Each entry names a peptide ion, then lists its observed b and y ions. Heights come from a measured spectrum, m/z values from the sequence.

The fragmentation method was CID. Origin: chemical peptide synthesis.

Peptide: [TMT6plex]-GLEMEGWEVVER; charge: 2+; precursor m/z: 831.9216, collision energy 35
```text
(287.192 19) (b1)
(304.162 5) (y2)
(400.276 25) (b2)
(403.230 7) (y3)
(502.298 63) (y4)
(529.318 74) (b3)
(631.341 15) (y5)
(632.287 10) (y10++)
(660.359 41) (b4)
(688.829 2) (y11++)
(789.401 100) (b5)
(817.420 10) (y6)
(846.423 43) (b6)
(874.442 97) (y7)
(1003.484 28) (y8)
(1032.502 34) (b7)
(1134.525 71) (y9)
(1161.545 91) (b8)
(1260.613 44) (b9)
(1263.567 32) (y10)
(1359.682 27) (b10)
(1376.651 13) (y11)
(1488.724 54) (b11)
```

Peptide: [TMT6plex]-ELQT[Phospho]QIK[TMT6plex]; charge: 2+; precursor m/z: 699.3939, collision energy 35
```text
(359.213 24) (b1)
(376.276 75) (y1)
(472.297 26) (b2)
(489.360 33) (y2)
(600.355 37) (b3)
(617.418 100) (y3)
(781.369 6) (b4)
(798.432 5) (y4)
(909.428 7) (b5)
(926.491 5) (y5)
(1022.512 35) (b6)
(1039.575 14) (y6)
```

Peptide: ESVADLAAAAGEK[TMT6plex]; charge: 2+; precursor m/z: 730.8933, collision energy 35
```text
(376.276 55) (y1)
(388.229 8) (y6++)
(480.290 3) (y8++)
(502.214 17) (b5)
(505.318 16) (y2)
(562.340 52) (y3)
(573.322 8) (y10++)
(615.298 4) (b6)
(622.856 4) (y11++)
(633.377 39) (y4)
(666.372 22) (y12++)
(686.336 14) (b7)
(704.414 61) (y5)
(757.373 4) (b8)
(775.451 51) (y6)
(828.410 11) (b9)
(846.488 41) (y7)
(899.447 13) (b10)
(956.468 3) (b11)
(959.572 100) (y8)
(1074.599 13) (y9)
(1085.511 17) (b12)
(1145.636 8) (y10)
```

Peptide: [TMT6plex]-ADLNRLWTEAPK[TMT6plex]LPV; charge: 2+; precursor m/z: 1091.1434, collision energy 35
```text
(416.234 4) (b2)
(643.361 1) (b4)
(664.862 1) (b9++)
(685.481 2) (y4)
(700.380 2) (b10++)
(748.907 1) (b11++)
(769.966 1) (y11++)
(782.534 19) (y5)
(799.462 4) (b5)
(826.988 1) (y12++)
(853.571 14) (y6)
(883.530 21) (y13++)
(912.546 3) (b6)
(927.536 100) (b12++)
(941.043 3) (y14++)
(982.613 2) (y7)
(984.078 100) (b13++)
(1032.604 5) (b14++)
(1098.626 2) (b7)
(1199.673 2) (b8)
(1269.740 3) (y9)
(1328.716 22) (b9)
(1382.824 5) (y10)
(1399.753 18) (b10)
(1496.806 1) (b11)
(1766.053 2) (y13)
(1967.148 1) (b13)
```

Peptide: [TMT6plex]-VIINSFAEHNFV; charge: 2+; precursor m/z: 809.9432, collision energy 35
```text
(442.323 4) (b2)
(516.257 5) (y4)
(555.407 4) (b3)
(620.848 33) (b9++)
(645.299 2) (y5)
(669.450 9) (b4)
(677.869 100) (b10++)
(716.336 4) (y6)
(751.404 91) (b11++)
(756.482 4) (b5)
(863.405 1) (y7)
(903.550 7) (b6)
(950.437 3) (y8)
(974.587 11) (b7)
(1064.480 2) (y9)
(1103.630 28) (b8)
(1177.564 1) (y10)
(1240.689 3) (b9)
```

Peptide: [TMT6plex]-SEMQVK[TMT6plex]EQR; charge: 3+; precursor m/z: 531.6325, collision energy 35
```text
(175.119 7) (y1)
(303.178 26) (y2)
(317.202 2) (b1)
(395.243 1) (y4++)
(432.220 2) (y3)
(444.777 2) (y5++)
(446.245 11) (b2)
(508.806 14) (y6++)
(574.326 15) (y7++)
(577.285 6) (b3)
(581.339 25) (b6++)
(638.848 4) (y8++)
(645.860 100) (b7++)
(705.344 7) (b4)
(709.889 23) (b8++)
(789.478 2) (y4)
(804.412 2) (b5)
(888.546 3) (y5)
```

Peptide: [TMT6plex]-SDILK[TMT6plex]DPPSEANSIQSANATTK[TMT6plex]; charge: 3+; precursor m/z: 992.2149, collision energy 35
```text
(376.276 2) (y1)
(432.229 5) (b2)
(477.323 2) (y2)
(508.331 3) (b5++)
(545.313 2) (b3)
(565.845 100) (b6++)
(578.371 4) (y3)
(649.408 3) (y4)
(658.397 2) (b4)
(763.451 7) (y5)
(770.935 3) (b10++)
(806.453 2) (b11++)
(834.488 4) (y6)
(863.475 4) (b12++)
(906.991 7) (b13++)
(921.520 8) (y7)
(922.981 12) (y16++)
(963.533 4) (b14++)
(980.495 2) (y17++)
(1015.655 2) (b5)
(1027.562 6) (b15++)
(1049.579 6) (y8)
(1071.078 4) (b16++)
(1106.597 4) (b17++)
(1130.682 25) (b6)
(1159.124 1) (y18++)
(1162.663 2) (y9)
(1163.618 4) (b18++)
(1199.137 4) (b19++)
(1249.695 3) (y10)
(1272.208 3) (y20++)
(1300.184 1) (b21++)
(1363.738 1) (y11)
(1434.775 2) (y12)
(1844.955 21) (y16)
```

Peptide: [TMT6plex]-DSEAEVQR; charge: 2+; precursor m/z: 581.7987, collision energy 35
```text
(175.119 10) (y1)
(303.178 2) (y2)
(345.197 61) (b1)
(402.246 58) (y3)
(432.229 7) (b2)
(531.289 4) (y4)
(561.272 42) (b3)
(602.326 38) (y5)
(632.309 23) (b4)
(731.368 7) (y6)
(761.352 100) (b5)
(818.400 78) (y7)
(860.420 41) (b6)
(988.478 31) (b7)
```

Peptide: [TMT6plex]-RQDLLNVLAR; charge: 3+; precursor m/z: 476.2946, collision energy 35
```text
(175.119 5) (y1)
(193.639 2) (b1++)
(229.658 2) (y4++)
(246.156 2) (y2)
(257.669 3) (b2++)
(315.182 100) (b3++)
(359.240 6) (y3)
(371.724 7) (b4++)
(386.271 3) (b1)
(428.266 6) (b5++)
(458.309 6) (y4)
(485.288 16) (b6++)
(521.306 7) (y9++)
(534.822 21) (b7++)
(572.352 16) (y5)
(591.364 21) (b8++)
(626.882 11) (b9++)
(629.357 1) (b3)
(685.436 8) (y6)
(798.520 31) (y7)
```

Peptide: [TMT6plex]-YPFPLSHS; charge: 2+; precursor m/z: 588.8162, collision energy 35
```text
(243.109 18) (y2)
(330.141 19) (y3)
(344.177 5) (y6++)
(393.234 28) (b1)
(443.225 6) (y4)
(490.286 8) (b2)
(536.295 55) (b7++)
(540.278 36) (y5)
(637.355 57) (b3)
(687.346 2) (y6)
(734.407 4) (b4)
(784.399 21) (y7)
(847.492 72) (b5)
(934.524 100) (b6)
```

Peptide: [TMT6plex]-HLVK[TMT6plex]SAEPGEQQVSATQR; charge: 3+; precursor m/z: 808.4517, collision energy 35
```text
(303.178 2) (y2)
(331.185 3) (y6++)
(367.229 9) (b1)
(404.225 3) (y3)
(459.244 1) (y8++)
(468.823 11) (b4++)
(475.262 3) (y4)
(480.313 7) (b2)
(512.339 10) (b5++)
(547.858 16) (b6++)
(562.294 11) (y5)
(579.382 7) (b3)
(600.802 22) (y11++)
(612.379 100) (b7++)
(661.363 14) (y6)
(665.323 3) (y12++)
(689.416 5) (b9++)
(700.842 4) (y13++)
(744.358 12) (y14++)
(753.938 11) (b10++)
(789.421 12) (y7)
(817.967 34) (b11++)
(881.996 15) (b12++)
(917.480 11) (y8)
(922.987 13) (y15++)
(931.530 7) (b13++)
(936.639 3) (b4)
(972.521 16) (y16++)
(975.046 24) (b14++)
(1010.565 4) (b15++)
(1023.672 2) (b5)
(1029.063 15) (y17++)
(1046.522 3) (y9)
(1061.089 3) (b16++)
(1094.709 2) (b6)
(1103.544 4) (y10)
(1125.118 14) (b17++)
(1200.597 48) (y11)
(1223.751 15) (b7)
(1329.639 5) (y12)
(1400.676 2) (y13)
(1487.708 4) (y14)
(1506.868 1) (b10)
```

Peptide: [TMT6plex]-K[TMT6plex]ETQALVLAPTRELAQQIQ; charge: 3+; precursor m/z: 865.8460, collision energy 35
```text
(473.292 4) (b4++)
(508.811 10) (b5++)
(565.353 24) (b6++)
(587.315 4) (y5)
(592.325 4) (y10++)
(614.887 53) (b7++)
(627.844 4) (y11++)
(671.429 61) (b8++)
(684.386 4) (y12++)
(700.399 4) (y6)
(706.948 59) (b9++)
(733.920 2) (y13++)
(755.474 4) (b10++)
(790.462 4) (y14++)
(805.998 4) (b11++)
(817.518 100) (b3)
(825.981 4) (y15++)
(829.441 6) (y7)
(884.048 2) (b12++)
(948.570 10) (b13++)
(1005.055 33) (y18++)
(1016.614 2) (b5)
(1040.630 37) (b15++)
(1104.659 59) (b16++)
(1129.698 2) (b6)
(1168.689 84) (b17++)
(1183.643 26) (y10)
(1225.231 47) (b18++)
(1228.767 2) (b7)
(1254.680 8) (y11)
(1341.851 4) (b8)
(1367.764 6) (y12)
(1412.888 2) (b9)
```

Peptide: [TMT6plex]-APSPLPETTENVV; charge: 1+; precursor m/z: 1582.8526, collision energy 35
```text
(485.292 6) (b3)
(695.429 66) (b5)
(792.482 1) (b6)
(888.431 30) (y8)
(921.524 34) (b7)
(1001.515 2) (y9)
(1022.572 16) (b8)
(1098.568 25) (y10)
(1123.620 12) (b9)
(1185.600 4) (y11)
(1252.662 42) (b10)
(1282.652 100) (y12)
(1366.705 90) (b11)
(1465.774 98) (b12)
```

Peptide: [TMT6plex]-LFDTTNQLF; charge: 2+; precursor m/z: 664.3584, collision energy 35
```text
(279.170 27) (y2)
(343.254 8) (b1)
(407.229 4) (y3)
(490.323 12) (b2)
(521.272 8) (y4)
(605.350 12) (b3)
(622.320 4) (y5)
(706.397 12) (b4)
(723.367 4) (y6)
(807.445 23) (b5)
(838.394 8) (y7)
(921.488 15) (b6)
(1049.547 100) (b7)
(1162.631 8) (b8)
```